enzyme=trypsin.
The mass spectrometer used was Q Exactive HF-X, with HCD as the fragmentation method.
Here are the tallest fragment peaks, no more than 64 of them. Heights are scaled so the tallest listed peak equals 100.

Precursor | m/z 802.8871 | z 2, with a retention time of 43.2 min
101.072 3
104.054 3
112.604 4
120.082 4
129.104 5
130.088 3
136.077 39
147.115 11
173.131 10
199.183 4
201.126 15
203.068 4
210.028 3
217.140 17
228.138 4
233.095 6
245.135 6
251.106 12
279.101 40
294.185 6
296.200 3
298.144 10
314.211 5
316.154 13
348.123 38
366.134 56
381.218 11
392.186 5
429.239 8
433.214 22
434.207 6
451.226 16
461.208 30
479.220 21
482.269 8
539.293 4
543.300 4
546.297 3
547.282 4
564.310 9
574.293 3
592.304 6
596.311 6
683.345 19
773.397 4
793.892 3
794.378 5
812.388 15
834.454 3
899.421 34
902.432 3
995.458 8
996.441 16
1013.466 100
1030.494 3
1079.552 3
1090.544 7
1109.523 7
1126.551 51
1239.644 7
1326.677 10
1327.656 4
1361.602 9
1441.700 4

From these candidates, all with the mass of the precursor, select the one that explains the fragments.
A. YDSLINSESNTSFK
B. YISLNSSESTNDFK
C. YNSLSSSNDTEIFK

Answer: A
Per candidate, the matched b and y ions number 17 for A, 3 for B and 4 for C.

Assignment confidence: confident, 99%
Labelled peaks: F immonium 120.08 | y1-H2O 129.10 | y1-NH3 130.09 | Y immonium 136.08 | y1 147.12 | internal SL-CO 173.13 | internal SL 201.13 | internal DS 203.07 | internal IN 228.14 | a2 251.11 | b2 279.10 | y2 294.19 | internal SLI-H2O 296.20 | internal DSL-H2O 298.14 | internal SLI 314.21 | internal DSL 316.15 | b3-H2O 348.12 | b3 366.13 | y3 381.22 | internal DSLI 429.24 | a4 451.23 | b4-H2O 461.21 | b4 479.22 | y4 482.27 | a5 564.31 | b5-H2O 574.29 | b5 592.30 | y5 596.31 | y6 683.35 | parent-NH3^2 794.38 | y7 812.39 | y8 899.42 | y9-H2O 995.46 | y9-NH3 996.44 | y9 1013.47 | y10-NH3 1109.52 | y10 1126.55 | y11 1239.64 | y12 1326.68 | y13 1441.70
Further peaks fit a co-eluting peptide: MLSDEQESFGYATK, charge 2, m/z 803.37; its peaks: b2 245.14 | y5 539.29 | y7 773.40 | y8 902.43 | y9 1030.49 | y12 1361.60